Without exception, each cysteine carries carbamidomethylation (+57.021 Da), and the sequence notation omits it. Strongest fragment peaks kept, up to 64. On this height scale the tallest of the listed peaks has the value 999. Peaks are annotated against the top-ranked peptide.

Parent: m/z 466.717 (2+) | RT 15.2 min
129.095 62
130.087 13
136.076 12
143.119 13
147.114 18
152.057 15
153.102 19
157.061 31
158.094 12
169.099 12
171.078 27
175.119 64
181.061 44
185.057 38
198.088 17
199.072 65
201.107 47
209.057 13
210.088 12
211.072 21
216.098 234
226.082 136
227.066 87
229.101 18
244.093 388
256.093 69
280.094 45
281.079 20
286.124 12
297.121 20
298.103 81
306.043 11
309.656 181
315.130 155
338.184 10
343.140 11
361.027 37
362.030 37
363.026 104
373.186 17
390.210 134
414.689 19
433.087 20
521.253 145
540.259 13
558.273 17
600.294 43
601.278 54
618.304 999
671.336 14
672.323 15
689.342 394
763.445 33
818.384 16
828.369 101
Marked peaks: y1 (175.12) | y4 (390.21) | y5 (521.25) | y6 (618.30) | y6^2 (309.66) | y7 (689.34) | y8 (818.38) | b2 (244.09) | b3 (315.13) | y1-17 (158.09) | y4-17 (373.19) | y6-18 (600.29) | y6-17 (601.28) | y7-18 (671.34) | b2-18 (226.08) | b2-17 (227.07) | b3-18 (297.12) | b3-17 (298.10) | a2 (216.10) | int AP (169.10) | int PM-28 (201.11) | int PM (229.10) | int PMG (286.12)
Top hit: NEAPMGGTR
Assignment confidence: near certain, 99%
Modifications: none | Formula: C36H61N13O14S | Monoisotopic mass: 931.4182 Da | Share of listed intensity explained: 77% | Backbone bonds with an ion: 6 of 8 | Order not shown by the fragments: G6-T8

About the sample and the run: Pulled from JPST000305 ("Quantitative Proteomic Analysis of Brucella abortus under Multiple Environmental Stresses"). Origin (species): Brucella abortus. Experimental condition: strain: 104-M; material: cells. The protease here was trypsin. Instrument = Q Exactive.